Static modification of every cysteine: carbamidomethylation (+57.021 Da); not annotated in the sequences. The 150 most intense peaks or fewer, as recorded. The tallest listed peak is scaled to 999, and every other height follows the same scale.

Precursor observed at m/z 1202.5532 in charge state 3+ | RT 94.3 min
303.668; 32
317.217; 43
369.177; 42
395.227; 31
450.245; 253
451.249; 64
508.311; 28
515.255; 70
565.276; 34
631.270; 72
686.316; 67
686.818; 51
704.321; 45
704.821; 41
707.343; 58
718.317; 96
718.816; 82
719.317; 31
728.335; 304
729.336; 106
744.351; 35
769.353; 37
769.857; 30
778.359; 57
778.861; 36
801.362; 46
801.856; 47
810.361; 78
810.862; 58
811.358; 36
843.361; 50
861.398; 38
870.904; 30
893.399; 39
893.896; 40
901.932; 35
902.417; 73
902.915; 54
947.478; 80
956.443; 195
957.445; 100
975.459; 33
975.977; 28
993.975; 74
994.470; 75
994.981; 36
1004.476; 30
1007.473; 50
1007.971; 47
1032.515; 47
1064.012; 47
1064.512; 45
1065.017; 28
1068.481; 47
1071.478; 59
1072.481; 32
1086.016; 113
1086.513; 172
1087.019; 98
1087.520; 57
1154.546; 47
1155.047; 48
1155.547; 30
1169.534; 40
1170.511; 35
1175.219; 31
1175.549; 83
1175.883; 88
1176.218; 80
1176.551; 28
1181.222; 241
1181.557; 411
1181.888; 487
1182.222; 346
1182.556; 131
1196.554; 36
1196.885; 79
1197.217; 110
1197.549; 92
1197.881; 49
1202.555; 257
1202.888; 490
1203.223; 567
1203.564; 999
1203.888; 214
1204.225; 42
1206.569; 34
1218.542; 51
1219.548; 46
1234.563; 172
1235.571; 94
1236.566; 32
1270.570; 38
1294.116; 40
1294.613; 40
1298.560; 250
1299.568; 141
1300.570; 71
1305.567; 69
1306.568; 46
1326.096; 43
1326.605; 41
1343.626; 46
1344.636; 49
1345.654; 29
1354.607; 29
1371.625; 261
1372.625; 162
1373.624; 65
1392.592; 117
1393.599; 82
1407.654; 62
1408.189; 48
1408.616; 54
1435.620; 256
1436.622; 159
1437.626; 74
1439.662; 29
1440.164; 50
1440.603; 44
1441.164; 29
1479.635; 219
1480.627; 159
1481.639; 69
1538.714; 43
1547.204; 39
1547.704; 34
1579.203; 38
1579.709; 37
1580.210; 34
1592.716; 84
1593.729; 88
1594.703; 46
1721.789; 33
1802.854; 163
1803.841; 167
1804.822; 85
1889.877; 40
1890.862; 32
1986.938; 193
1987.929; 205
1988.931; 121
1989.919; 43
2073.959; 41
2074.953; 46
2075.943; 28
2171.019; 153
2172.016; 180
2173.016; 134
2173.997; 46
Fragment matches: 450.245 is y3 +FQR | 565.276 is y4 +D | 728.335 is y5 +Y | 843.361 is y6 +D | 956.443 is y7 +L | 1071.478 is y8 +D | 1218.542 is y9 +F | 1305.567 is y10 +S | 1392.592 is y11 +S | 1479.635 is y12 +S | 1592.716 is y13 +L | 1802.854 is y15 +PL | 901.932 is y15²⁺ | 1889.877 is y16 +S | 1986.938 is y17 +P | 993.975 is y17²⁺ | 2073.959 is y18 +S | 2171.019 is y19 +P | 1086.016 is y19²⁺ | 1154.546 is y20²⁺ +H | 515.255 is b5 | 1068.481 is b10 | 1169.534 is b11 +T | 1298.560 is b12 +E | 1435.620 is b13 +H | 718.317 is b13²⁺ | 810.361 is b15²⁺ +PS | 1007.473 is b19²⁺ | 1064.012 is b20²⁺ +L | 1439.662 is b27²⁺ | 1004.476 is b10-CH4SO | 1234.563 is b12-CH4SO | 1371.625 is b13-CH4SO | 801.362 is b15-H2O²⁺ | 893.399 is b17-H2O²⁺ | 1270.570 is a12 | 1181.222 is precursor-CH4SO³⁺ | 1196.554 is precursor-H2O³⁺ | 1202.555 is precursor³⁺ | 369.177 is internal-PSPS | 395.227 is internal-PSPL | 508.311 is internal-PSPLL | 451.249 is y3 13C | 718.816 is b13²⁺ 13C | 719.317 is b13²⁺ 13C2 | 729.336 is y5 13C | 810.862 is b15²⁺ 13C | 811.358 is b15²⁺ 13C2 | 893.896 is b17-H2O²⁺ 13C | 957.445 is y7 13C | 994.470 is y17²⁺ 13C | 1007.971 is b19²⁺ 13C | 1064.512 is b20²⁺ 13C | 1065.017 is b20²⁺ 13C2 | 1072.481 is y8 13C | 1086.513 is y19²⁺ 13C | 1087.019 is y19²⁺ 13C2 | 1087.520 is y19²⁺ 13C3 | 1155.047 is y20²⁺ 13C | 1155.547 is y20²⁺ 13C2 | 1181.557 is precursor-CH4SO³⁺ 13C | 1181.888 is precursor-CH4SO³⁺ 13C2 | 1182.222 is precursor-CH4SO³⁺ 13C3 | 1196.885 is precursor-H2O³⁺ 13C | 1197.217 is precursor-H2O³⁺ 13C2 | 1197.549 is precursor-H2O³⁺ 13C3 | 1202.888 is precursor³⁺ 13C | 1203.223 is precursor³⁺ 13C2 | 1203.564 is precursor³⁺ 13C3 | 1219.548 is y9 13C | 1235.571 is b12-CH4SO 13C | 1236.566 is b12-CH4SO 13C2 | 1299.568 is b12 13C | 1300.570 is b12 13C2 | 1306.568 is y10 13C | 1372.625 is b13-CH4SO 13C | 1373.624 is b13-CH4SO 13C2 | 1393.599 is y11 13C | 1436.622 is b13 13C | 1437.626 is b13 13C2 | 1440.164 is b27²⁺ 13C | 1480.627 is y12 13C | 1481.639 is y12 13C2 | 1593.729 is y13 13C | 1987.929 is y17 13C | 1988.931 is y17 13C2 | 1989.919 is y17 13C3 | 2074.953 is y18 13C | 2075.943 is y18 13C2 | 2172.016 is y19 13C | 2173.016 is y19 13C2
Putative IDs:
#1 RSAAEM(+15.99)YGSVTEHPSPSPLLSSSFDLDYDFQR [99%]
PTMs: oxidation on M6 | Formula: C157H233N41O55S | Monoisotopic mass: 3604.6416 Da | Share of listed intensity explained: 79% | Cleavages seen: 20 of 31 | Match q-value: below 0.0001 | Protein match: Heterogeneous nuclear ribonucleoproteins C1/C2 (HNRNPC, P07910) | Position in protein: 99-130 | Order not fixed by the main ion series: R1-E5, M6-V10, P18-L19, F30-R32

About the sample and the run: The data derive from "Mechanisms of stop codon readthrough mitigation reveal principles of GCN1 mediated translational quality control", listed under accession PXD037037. Species listed for the study: Caenorhabditis elegans and Homo sapiens. Digestion of the proteins employed trypsin. The mass spectrometer used was Q Exactive HF, with HCD as the fragmentation method.